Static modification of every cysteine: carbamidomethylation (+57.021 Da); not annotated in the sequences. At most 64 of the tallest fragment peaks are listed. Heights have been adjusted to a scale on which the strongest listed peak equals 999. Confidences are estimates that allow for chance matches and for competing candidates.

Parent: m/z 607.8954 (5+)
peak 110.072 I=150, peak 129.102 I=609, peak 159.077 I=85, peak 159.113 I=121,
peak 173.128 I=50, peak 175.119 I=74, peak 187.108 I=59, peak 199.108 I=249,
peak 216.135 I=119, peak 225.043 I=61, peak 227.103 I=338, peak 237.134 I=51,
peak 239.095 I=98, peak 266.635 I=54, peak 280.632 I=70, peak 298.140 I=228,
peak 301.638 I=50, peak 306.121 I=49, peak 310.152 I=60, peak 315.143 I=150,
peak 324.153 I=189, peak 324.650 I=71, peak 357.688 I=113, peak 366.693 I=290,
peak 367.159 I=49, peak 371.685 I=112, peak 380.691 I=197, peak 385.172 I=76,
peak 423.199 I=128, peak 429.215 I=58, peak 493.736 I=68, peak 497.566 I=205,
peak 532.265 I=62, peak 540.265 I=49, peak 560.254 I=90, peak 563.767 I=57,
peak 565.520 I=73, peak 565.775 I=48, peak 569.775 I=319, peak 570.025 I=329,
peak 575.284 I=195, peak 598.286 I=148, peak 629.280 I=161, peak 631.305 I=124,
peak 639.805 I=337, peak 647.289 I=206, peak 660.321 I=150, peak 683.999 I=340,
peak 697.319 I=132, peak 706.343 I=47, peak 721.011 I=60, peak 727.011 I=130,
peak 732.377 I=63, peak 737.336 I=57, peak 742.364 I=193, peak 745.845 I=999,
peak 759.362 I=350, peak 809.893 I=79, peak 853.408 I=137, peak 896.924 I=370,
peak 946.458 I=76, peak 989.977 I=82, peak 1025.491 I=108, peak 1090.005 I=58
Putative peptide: GEHVHSLPEASVSSKPDEGRTEQSSQTR [very high]
Formula: C123H199N41O49
Calculated monoisotopic mass: 3034.4340 Da
Error: +2.2 ppm
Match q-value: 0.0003
Protein: OTU domain-containing protein 4 (OTUD4, Q01804)
Taxon: Homo sapiens
Observed mass: 3034.441 Da
Residues the ladder does not order: G1-V4, G19-E22, Q23-T27
Peak annotations:
peak 110.072 I=150 (Imm-H), peak 129.102 I=609 (none), peak 159.077 I=85 (a2+), peak 159.113 I=121 (SV-CO internal),
peak 173.128 I=50 (none), peak 175.119 I=74 (y1+), peak 187.108 I=59 (SV internal), peak 199.108 I=249 (PE-CO internal),
peak 216.135 I=119 (SK internal), peak 225.043 I=61 (none), peak 227.103 I=338 (PE internal), peak 237.134 I=51 (HV internal),
peak 239.095 I=98 (none), peak 266.635 I=54 (none), peak 280.632 I=70 (b5++), peak 298.140 I=228 (PEA internal),
peak 301.638 I=50 (none), peak 306.121 I=49 (b3-H2O+), peak 310.152 I=60 (none), peak 315.143 I=150 (b6-H2O++),
peak 324.153 I=189 (none), peak 324.650 I=71 (none), peak 357.688 I=113 (none), peak 366.693 I=290 (none),
peak 367.159 I=49 (none), peak 371.685 I=112 (b7-H2O++), peak 380.691 I=197 (b7++), peak 385.172 I=76 (PEAS internal),
peak 423.199 I=128 (b4+), peak 429.215 I=58 (b8++), peak 493.736 I=68 (b9++), peak 497.566 I=205 (y13+++),
peak 532.265 I=62 (a5+), peak 540.265 I=49 (y14+++), peak 560.254 I=90 (b5+), peak 563.767 I=57 (b11-H2O++),
peak 565.520 I=73 (none), peak 565.775 I=48 (none), peak 569.775 I=319 (none), peak 570.025 I=329 (none),
peak 575.284 I=195 (y10++), peak 598.286 I=148 (y16+++), peak 629.280 I=161 (b6-H2O+), peak 631.305 I=124 (y17+++),
peak 639.805 I=337 (y11++), peak 647.289 I=206 (b6+), peak 660.321 I=150 (y18+++), peak 683.999 I=340 (y19+++),
peak 697.319 I=132 (y12++), peak 706.343 I=47 (y6+), peak 721.011 I=60 (none), peak 727.011 I=130 (y20+++),
peak 732.377 I=63 (none), peak 737.336 I=57 (y13-NH3++), peak 742.364 I=193 (b7-H2O+), peak 745.845 I=999 (y13++),
peak 759.362 I=350 (y21+++), peak 809.893 I=79 (y14++), peak 853.408 I=137 (y15++), peak 896.924 I=370 (y16++),
peak 946.458 I=76 (y17++), peak 989.977 I=82 (y18++), peak 1025.491 I=108 (y19++), peak 1090.005 I=58 (y20++)

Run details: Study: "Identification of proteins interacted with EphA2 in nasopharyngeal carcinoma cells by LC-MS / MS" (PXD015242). Source organism: Homo sapiens. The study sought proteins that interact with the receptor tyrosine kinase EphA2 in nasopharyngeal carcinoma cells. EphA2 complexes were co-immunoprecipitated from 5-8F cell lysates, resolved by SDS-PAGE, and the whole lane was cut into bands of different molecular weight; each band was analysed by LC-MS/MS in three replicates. The sample: strain: 5-8F nasopharyngeal carcinoma cell line; material: cell lysate; health: nasopharyngeal carcinoma; extract: anti-EphA2 co-immunoprecipitate, SDS-PAGE in-gel tryptic digest. Digestion: trypsin. Instrument and fragmentation method: Q Exactive, HCD.